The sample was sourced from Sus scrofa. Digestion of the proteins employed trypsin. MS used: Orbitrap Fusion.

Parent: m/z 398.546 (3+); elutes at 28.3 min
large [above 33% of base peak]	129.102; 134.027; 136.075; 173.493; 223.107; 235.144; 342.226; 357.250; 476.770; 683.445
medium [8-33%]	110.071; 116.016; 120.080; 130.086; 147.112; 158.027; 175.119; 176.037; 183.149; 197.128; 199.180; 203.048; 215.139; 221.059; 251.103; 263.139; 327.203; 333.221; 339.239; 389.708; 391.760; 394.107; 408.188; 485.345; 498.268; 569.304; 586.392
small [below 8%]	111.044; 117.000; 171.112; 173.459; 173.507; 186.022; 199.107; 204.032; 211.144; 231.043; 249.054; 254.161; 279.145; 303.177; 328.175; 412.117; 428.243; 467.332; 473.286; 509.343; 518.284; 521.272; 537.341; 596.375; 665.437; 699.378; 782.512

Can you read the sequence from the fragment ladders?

The precursor, m/z 398.546 with charge state 3+, has neutral mass 1192.616 Da.

Here is the y series, read from the C-terminus and starting from water plus a proton (19.018):
y1 147.112: +128.094 = K
y3 357.250: +210.138 = perhaps L/I + P (order unknown)
y4 485.345: +128.095 = K
y5 586.392: +101.047 = T
y6 683.445: +97.053 = P
y7 782.512: +99.067 = V
The last y ion falls 411.11 short of MH+, which corresponds to a stretch that the mass alone does not identify

From the N-terminus, the b series, with one proton (1.007) as its origin:
b2 249.054: +248.047 = perhaps C(+58.01) + S (order unknown)
b3 412.117: +163.063 = Y

Together the steps give (248.047 Da)YVPTK(210.138 Da)K, with each open stretch written as its mass.

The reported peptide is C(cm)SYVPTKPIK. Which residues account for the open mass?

248.047 = C(cm)S (calculated 248.047)
210.138 = PI (calculated 210.137)
Peptide mass: 1192.616 Da (calculated).

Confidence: almost certain, 99%
Peaks accounted for:
- y6, 683.445
- y6(2+), 342.226
- Y immonium, 136.075
- internal YV-28, 235.144
- y3, 357.250
- y1-18, 129.102
- a1, 134.027
- internal SY-28, 223.107
- y1, 147.112
- y5, 586.392
- a2, 221.059
- internal SY, 251.103
- y1-17, 130.086
- y6-18(2+), 333.221
- y4, 485.345
- internal PTK, 327.203
- y7(2+), 391.760
- internal VP, 197.128
- internal PI-28, 183.149
- b3-18, 394.107
- y3-18, 339.239
- internal YV, 263.139
- internal PTKPI, 537.341
- b2, 249.054
- internal PT, 199.107
- internal PI, 211.144
- y6-18, 665.437
- y7, 782.512
- b3, 412.117
- y4-18, 467.332
- internal PT-28, 171.112
- b2-18, 231.043